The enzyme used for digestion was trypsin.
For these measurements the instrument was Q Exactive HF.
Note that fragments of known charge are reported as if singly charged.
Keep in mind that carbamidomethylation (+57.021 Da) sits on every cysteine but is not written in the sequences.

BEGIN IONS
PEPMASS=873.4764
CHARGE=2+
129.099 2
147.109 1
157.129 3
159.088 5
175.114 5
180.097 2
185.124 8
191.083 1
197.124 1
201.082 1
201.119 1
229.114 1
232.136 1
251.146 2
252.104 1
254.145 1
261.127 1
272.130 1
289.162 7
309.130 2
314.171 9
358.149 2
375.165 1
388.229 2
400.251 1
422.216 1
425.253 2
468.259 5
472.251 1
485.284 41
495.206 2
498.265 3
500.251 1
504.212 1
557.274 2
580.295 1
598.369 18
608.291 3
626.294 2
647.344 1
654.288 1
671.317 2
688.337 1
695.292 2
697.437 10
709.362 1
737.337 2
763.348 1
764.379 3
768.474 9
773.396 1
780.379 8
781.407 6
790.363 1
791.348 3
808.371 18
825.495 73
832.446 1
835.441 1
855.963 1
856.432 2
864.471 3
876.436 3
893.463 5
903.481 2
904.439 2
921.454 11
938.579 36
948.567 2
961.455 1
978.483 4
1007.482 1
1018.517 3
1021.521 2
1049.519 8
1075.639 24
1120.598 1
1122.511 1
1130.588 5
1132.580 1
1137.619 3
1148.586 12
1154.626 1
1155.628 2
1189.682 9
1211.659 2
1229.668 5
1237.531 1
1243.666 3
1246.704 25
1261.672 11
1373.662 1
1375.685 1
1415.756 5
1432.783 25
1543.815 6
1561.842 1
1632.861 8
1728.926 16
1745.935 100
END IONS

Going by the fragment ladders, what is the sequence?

The neutral mass of the precursor (m/z 873.4764, 2+) is 1744.938 Da.

Series: y; read from: C-terminus; start: water plus a proton (19.018):
y ion 289.162: +270.144 = a gap consistent with N + R
y ion 388.229: +99.067 = V
y ion 485.284: +97.055 = P
y ion 598.369: +113.085 = L/I
y ion 697.437: +99.068 = V
y ion 768.474: +71.037 = A
y ion 825.495: +57.021 = G
y ion 938.579: +113.084 = L/I
y ion 1075.639: +137.060 = H
y ion 1189.682: +114.043 = N
y ion 1246.704: +57.022 = G
y ion 1432.783: +186.079 = W
y ion 1632.861: +200.078 = a gap consistent with A + E
Going from the last y ion to the whole peptide (MH+): 113.08 = L/I

b series, N-terminal end first, starting from the mass of a proton (1.007):
b ion 314.171: +313.164 = a stretch of undetermined residues
b ion 500.251: +186.080 = W
b ion 557.274: +57.023 = G
b ion 671.317: +114.043 = N
b ion 808.371: +137.054 = H
b ion 921.454: +113.083 = L/I
b ion 978.483: +57.029 = G
b ion 1049.519: +71.036 = A
b ion 1148.586: +99.067 = V
b ion 1261.672: +113.086 = L/I

So far the sequence reads L<gap 200.078>WGNHLGAVLPV<gap 270.144>, with masses in place of the unread parts. L is written for L/I.

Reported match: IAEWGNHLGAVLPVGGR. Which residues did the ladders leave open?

The gap of 200.078 is AE, calculated 200.080.
The gap of 270.144 is GGR, calculated 270.144.
Its calculated mass is 1744.937 Da, and the precursor gives 1744.938.

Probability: 0.99
Marked peaks: 289.16 [y3], 388.23 [y4], 485.28 [y5], 598.37 [y6], 697.44 [y7], 768.47 [y8], 825.50 [y9], 938.58 [y10], 1075.64 [y11], 1189.68 [y12], 1246.70 [y13], 1432.78 [y14], 1632.86 [y16], 314.17 [b3], 500.25 [b4], 557.27 [b5], 671.32 [b6], 808.37 [b7], 921.45 [b8], 978.48 [b9], 1049.52 [b10], 1148.59 [b11], 1261.67 [b12], 468.26 [y5-NH3], 1229.67 [y13-NH3], 1415.76 [y14-NH3], 1543.82 [y15-H2O], 654.29 [b6-NH3], 790.36 [b7-H2O], 791.35 [b7-NH3], 904.44 [b8-NH3], 961.46 [b9-NH3], 1243.67 [b12-H2O], 780.38 [a7], 893.46 [a8], 1021.52 [a10], 1120.60 [a11], 864.47 [precursor-H2O++], 309.13 [int. GNH], 358.15 [int. WGN], 422.22 [int. GNHL]